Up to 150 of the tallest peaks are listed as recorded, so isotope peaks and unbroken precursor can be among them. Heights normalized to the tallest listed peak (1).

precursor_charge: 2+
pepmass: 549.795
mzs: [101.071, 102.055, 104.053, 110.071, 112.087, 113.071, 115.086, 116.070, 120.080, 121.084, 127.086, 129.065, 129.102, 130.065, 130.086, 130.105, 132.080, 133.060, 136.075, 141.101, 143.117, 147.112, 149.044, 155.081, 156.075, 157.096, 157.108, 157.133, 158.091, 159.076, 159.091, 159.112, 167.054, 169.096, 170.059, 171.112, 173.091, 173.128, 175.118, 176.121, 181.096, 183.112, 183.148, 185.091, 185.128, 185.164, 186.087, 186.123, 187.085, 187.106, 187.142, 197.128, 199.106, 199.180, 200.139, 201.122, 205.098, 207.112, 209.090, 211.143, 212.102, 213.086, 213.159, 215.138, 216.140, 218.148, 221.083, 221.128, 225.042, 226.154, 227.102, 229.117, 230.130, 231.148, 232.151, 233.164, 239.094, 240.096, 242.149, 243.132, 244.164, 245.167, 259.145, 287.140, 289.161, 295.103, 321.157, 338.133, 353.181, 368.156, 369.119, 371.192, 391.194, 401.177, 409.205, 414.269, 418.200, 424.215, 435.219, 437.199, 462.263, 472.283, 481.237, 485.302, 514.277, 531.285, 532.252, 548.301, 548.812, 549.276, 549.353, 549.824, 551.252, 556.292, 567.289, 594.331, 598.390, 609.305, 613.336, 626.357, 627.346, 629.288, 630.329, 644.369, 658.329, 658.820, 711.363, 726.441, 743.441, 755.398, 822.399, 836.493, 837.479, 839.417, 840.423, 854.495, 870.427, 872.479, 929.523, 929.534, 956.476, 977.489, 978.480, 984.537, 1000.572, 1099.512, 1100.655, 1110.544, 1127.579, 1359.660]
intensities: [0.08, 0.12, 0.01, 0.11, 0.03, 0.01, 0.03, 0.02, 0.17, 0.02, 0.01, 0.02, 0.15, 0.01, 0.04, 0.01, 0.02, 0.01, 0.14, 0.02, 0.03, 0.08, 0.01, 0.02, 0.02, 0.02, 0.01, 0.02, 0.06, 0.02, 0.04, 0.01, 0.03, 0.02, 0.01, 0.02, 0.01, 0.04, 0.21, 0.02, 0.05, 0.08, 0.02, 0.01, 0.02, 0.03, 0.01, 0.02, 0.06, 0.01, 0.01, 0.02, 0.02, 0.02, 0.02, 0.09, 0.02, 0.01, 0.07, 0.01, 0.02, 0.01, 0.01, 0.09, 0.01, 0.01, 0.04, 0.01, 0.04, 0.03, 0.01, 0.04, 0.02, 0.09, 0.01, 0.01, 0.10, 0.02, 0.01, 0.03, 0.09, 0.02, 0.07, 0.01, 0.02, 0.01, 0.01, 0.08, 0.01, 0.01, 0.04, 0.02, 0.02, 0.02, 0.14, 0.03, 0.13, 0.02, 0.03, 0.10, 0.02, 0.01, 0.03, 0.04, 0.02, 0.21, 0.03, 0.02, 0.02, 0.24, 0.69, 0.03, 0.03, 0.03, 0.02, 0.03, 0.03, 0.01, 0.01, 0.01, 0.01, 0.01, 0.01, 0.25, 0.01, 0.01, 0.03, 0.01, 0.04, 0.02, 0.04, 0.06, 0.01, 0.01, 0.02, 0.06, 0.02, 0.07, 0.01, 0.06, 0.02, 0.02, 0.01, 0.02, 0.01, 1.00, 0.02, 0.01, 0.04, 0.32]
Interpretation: EPEVLLENR - very strong
Modifications: none | Molecular formula: C47H79N13O17 | Theoretical neutral mass: 1097.5717 Da | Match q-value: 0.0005 | From protein: Angiopoietin-related protein 2 (ANGPTL2, Q9UKU9) | Residues: 75-83 | Neutral mass: 1097.575 Da
Ions assigned: [(175.118, "y1"), (289.161, "y2"), (418.200, "y3"), (531.285, "y4"), (644.369, "y5"), (743.441, "y6"), (872.479, "y7"), (227.102, "b2"), (157.108, "y1-H2O"), (158.091, "y1-NH3"), (401.177, "y3-NH3"), (626.357, "y5-H2O"), (627.346, "y5-NH3"), (209.090, "b2-H2O"), (338.133, "b3-H2O"), (437.199, "b4-H2O"), (102.055, "a1"), (199.106, "a2"), (112.087, "imm(R-NH3)"), (176.121, "y1 isotope")]

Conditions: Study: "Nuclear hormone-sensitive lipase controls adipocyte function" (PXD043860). Sampled organism(s): Homo sapiens. Digestion of the proteins employed trypsin. The measurements were made on Q Exactive. Fragment peaks have been charge-reduced to 1+ wherever their charge could be determined.